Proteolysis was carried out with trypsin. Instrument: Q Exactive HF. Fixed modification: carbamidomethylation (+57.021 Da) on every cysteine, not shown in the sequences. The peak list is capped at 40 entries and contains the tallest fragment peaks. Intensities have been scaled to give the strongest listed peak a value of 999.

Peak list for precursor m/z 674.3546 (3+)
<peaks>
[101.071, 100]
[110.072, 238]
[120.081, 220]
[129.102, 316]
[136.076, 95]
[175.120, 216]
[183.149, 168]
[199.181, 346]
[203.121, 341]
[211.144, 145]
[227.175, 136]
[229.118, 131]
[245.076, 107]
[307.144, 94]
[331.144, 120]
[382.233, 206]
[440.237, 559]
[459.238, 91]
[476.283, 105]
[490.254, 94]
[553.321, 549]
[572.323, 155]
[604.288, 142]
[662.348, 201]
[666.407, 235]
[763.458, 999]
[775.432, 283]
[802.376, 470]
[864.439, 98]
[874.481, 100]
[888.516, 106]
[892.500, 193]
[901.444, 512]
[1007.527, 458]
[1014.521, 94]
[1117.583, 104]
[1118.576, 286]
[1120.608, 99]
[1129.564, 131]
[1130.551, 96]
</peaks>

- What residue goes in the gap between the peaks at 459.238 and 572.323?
  That is a gap of 113.085, so it matches leucine or isoleucine (L/I) (residue mass 113.084).

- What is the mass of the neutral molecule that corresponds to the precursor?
  Evaluating 3 × (m/z − 1.00728) gives 2020.042 Da.

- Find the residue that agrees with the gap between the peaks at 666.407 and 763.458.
  The spacing comes out at 97.051. That corresponds to proline (P), residue mass 97.053.

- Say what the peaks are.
  110.072 -> immonium H | 175.120 -> y1 | 183.149 -> int(PL-CO) | 199.181 -> int(LI-CO) | 211.144 -> int(PL) | 227.175 -> int(LI) | 229.118 -> int(ID) | 245.076 -> int(DE) | 331.144 -> int(CGL) | 382.233 -> y7^2 | 440.237 -> y4 | 459.238 -> b4 | 553.321 -> y5 | 572.323 -> b5 | 666.407 -> y6 | 763.458 -> y7 | 802.376 -> b7 | 874.481 -> y8-H2O | 892.500 -> y8 | 901.444 -> b8 | 1007.527 -> y9 | 1014.521 -> b9 | 1120.608 -> y10 | 1129.564 -> b10

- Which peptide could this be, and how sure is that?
  1) KCGLIDDVIDEPLIGAHR (99%)